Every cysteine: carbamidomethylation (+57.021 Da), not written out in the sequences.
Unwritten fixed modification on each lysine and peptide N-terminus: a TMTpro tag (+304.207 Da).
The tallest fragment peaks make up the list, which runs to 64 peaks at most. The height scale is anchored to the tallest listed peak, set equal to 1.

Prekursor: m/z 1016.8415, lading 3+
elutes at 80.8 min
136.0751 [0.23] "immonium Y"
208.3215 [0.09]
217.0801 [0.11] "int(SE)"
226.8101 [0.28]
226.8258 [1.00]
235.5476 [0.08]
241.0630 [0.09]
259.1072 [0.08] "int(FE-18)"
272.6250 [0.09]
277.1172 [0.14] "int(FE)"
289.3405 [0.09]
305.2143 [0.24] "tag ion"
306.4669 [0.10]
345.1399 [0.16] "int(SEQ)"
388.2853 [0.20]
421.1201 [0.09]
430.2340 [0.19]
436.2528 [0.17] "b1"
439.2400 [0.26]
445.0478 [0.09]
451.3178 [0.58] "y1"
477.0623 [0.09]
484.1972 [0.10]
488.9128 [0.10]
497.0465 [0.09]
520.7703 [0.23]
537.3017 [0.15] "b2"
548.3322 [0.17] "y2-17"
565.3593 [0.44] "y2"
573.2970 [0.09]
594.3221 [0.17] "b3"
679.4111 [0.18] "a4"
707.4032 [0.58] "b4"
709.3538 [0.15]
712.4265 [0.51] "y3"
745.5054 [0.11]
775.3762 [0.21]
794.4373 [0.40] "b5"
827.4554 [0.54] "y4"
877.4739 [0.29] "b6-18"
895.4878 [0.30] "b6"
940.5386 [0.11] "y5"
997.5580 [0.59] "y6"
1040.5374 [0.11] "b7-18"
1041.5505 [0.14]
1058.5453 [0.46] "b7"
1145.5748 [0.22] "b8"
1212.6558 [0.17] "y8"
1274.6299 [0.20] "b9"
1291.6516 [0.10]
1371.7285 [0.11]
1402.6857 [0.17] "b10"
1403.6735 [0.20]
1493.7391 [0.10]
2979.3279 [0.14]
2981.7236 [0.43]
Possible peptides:
1) MTGLSTYSEQFEGTSQGLDFNK | firm
Chemical formula: C121[13C]14H208N28[15N]4O45S
Calculated monoisotopic mass: 3047.5043 Da
Matched intensity: 60%
Bond coverage: 17 of 21
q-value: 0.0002
Protein's organism: Bdellovibrio bacteriovorus
Observed mass: 3047.503 Da
Residues whose order the peaks leave open: F11-T14, S15-Q16

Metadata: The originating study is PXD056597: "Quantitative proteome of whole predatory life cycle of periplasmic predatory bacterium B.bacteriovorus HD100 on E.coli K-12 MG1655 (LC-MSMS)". Derived from Bdellovibrio bacteriovorus HD100. Recorded for this sample: strain: HD100 and K-12 MG1655; material: cell pellet; genotype: wild type; medium: Ca/HEPES buffer. The digest was prepared with trypsin. For these measurements the instrument was Orbitrap Fusion Lumos.